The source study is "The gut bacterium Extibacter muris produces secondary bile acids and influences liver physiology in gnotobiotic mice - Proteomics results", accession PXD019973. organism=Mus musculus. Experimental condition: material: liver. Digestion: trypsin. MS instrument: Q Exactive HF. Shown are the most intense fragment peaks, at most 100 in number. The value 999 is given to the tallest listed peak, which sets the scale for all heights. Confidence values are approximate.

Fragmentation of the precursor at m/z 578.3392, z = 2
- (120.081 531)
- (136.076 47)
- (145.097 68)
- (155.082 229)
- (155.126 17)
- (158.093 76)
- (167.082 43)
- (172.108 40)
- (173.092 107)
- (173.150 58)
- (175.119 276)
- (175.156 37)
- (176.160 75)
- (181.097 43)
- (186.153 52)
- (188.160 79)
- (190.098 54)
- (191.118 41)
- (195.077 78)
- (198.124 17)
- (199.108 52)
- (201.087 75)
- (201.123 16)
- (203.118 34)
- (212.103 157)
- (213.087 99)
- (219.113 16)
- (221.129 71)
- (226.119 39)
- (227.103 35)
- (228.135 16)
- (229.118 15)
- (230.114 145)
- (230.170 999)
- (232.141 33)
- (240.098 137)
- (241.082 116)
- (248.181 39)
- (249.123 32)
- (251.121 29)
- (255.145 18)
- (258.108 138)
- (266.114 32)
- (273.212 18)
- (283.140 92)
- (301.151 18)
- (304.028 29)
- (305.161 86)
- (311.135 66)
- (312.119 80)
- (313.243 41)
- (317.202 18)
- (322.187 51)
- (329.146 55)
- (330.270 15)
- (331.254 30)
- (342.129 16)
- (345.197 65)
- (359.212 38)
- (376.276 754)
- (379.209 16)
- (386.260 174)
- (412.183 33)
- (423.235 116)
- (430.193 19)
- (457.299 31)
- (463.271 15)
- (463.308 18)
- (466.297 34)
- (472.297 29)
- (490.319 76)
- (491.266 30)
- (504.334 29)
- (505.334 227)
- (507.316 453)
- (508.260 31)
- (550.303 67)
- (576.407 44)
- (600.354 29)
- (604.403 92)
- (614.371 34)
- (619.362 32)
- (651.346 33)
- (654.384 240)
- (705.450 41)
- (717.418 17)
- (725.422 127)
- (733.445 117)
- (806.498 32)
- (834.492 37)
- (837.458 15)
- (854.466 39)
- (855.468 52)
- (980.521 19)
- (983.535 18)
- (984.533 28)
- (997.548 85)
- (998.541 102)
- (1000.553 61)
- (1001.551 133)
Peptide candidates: {"FK[+229.1629]VETFR": "strong, 95%"}
Modifications: a TMT 6/10/11-plex tag on K2
Formula: C52[13C]4H87N12[15N]O13
Precursor error: -1.1 ppm
Intensity explained: 32%
Order not shown by the fragments: F1-K2
Fragment matches: 230.170 whole tag; 120.081 imm(F); 175.119 y1; 505.334 b2; 733.445 b4; 423.235 y3; 604.403 b3; 305.161 y2-NH3; 158.093 y1-NH3; 322.187 y2; 576.407 a3; 705.450 a4; 834.492 b5; 651.346 y5; 806.498 a5